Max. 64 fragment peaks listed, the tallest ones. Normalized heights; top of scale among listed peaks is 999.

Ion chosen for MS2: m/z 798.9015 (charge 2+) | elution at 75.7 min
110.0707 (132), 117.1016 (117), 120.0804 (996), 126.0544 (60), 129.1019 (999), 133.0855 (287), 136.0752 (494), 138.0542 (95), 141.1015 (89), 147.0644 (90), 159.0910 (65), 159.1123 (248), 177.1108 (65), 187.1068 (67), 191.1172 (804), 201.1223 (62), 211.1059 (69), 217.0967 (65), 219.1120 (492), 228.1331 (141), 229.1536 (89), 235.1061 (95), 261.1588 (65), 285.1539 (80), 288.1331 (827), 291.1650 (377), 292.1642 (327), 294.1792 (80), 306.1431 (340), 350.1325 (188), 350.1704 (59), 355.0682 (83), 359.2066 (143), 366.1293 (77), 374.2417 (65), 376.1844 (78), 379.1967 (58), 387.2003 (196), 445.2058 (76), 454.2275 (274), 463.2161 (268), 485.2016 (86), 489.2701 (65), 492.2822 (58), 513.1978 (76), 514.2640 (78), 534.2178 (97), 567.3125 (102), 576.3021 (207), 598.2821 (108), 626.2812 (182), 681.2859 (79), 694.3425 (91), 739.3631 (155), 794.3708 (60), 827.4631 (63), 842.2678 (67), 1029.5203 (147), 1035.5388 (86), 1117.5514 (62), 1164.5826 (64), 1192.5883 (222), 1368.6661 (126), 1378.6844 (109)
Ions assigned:
- 291.17: y3 +KSG
- 454.23: y4 +Y
- 567.31: y5 +L
- 827.46: y7 +FL
- 1029.52: y9 +SD
- 1192.59: y10 +Y
- 1378.68: y12 +SV
- 219.11: b2 +AF
- 306.14: b3 +S
- 288.13: b3-H2O
- 387.20: b4-H2O
- 191.12: a2
- 159.11: int SV-CO
- 187.11: int SV
- 217.10: int FS-H2O
- 235.11: int FS
- 261.16: int FL
- 292.16: int YK
- 350.13: int SDF
- 350.17: int SVY
- 366.13: int YSD
- 374.24: int FLL
- 376.18: int DFL
- 379.20: int YKS
- 463.22: int SDFL
- 489.27: int DFLL
- 492.28: int LYKS
- 513.20: int YSDF
- 120.08: immonium F
- 136.08: immonium Y
Possible sequences: {"AFSVYSDFLLYKSG": "near certain, 99%"}
Modified residues: none
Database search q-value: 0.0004
Protein: Cathepsin B (CTSB, P07858)
Residues: 252-265
Taxon: Homo sapiens
Observed mass: 1595.788 Da
Residues the ladder does not order: A1-F2, S6-D7, F8-L9, K12-G14

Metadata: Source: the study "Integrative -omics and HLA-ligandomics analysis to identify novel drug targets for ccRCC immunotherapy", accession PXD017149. Source species: Homo sapiens. Sample conditions: material: tumor tissue; clinical group: clear cell renal cell carcinoma; extract: HLA class II peptides (Tü39 and L243 immunoprecipitation). Protease treatment was omitted before the peptides were measured. Fragment spectra were generated by HCD and measured on LTQ Orbitrap.